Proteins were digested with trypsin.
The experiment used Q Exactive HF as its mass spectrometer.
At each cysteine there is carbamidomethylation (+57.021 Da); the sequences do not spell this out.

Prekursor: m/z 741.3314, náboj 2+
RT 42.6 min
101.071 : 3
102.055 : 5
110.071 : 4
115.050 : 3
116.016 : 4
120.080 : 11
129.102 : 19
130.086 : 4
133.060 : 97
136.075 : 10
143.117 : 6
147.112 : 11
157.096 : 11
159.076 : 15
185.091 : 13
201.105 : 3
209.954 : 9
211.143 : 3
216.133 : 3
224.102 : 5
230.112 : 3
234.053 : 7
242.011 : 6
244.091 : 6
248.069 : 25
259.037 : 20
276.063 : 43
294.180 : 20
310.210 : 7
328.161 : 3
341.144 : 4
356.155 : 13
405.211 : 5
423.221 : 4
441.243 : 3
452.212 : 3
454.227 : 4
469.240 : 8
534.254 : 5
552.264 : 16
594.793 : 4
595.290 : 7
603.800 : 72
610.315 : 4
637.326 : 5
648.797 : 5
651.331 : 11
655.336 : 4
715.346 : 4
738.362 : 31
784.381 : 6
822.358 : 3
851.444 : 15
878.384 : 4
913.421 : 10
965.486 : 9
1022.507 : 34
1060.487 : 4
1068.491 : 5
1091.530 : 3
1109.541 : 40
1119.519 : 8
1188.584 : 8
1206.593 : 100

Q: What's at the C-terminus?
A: K (lysine).

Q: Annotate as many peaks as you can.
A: 147.112 y(1) +K, 294.180 y(2) +F, 423.221 y(3) +E, 552.264 y(4) +E, 651.331 y(5) +V, 738.362 y(6) +S, 851.444 y(7) +L, 965.486 y(8) +N, 1022.507 y(9) +G, 1109.541 y(10) +S, 1206.593 y(11) +P, 603.800 y(11)++, 276.063 b(2) +DC, 129.102 y(1)-H2O, 130.086 y(1)-NH3, 405.211 y(3)-H2O, 534.254 y(4)-H2O, 1091.530 y(10)-H2O, 1188.584 y(11)-H2O, 594.793 y(11)-H2O++, 595.290 y(11)-NH3++, 248.069 a(2), 157.096 int PS-CO, 185.091 int PS, 356.155 int PSGN, 469.240 int PSGNL, 102.055 immonium E, 120.080 immonium F

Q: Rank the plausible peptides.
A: {"DCPSGNLSVEEFK": "99%"}

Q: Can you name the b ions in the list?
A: b2.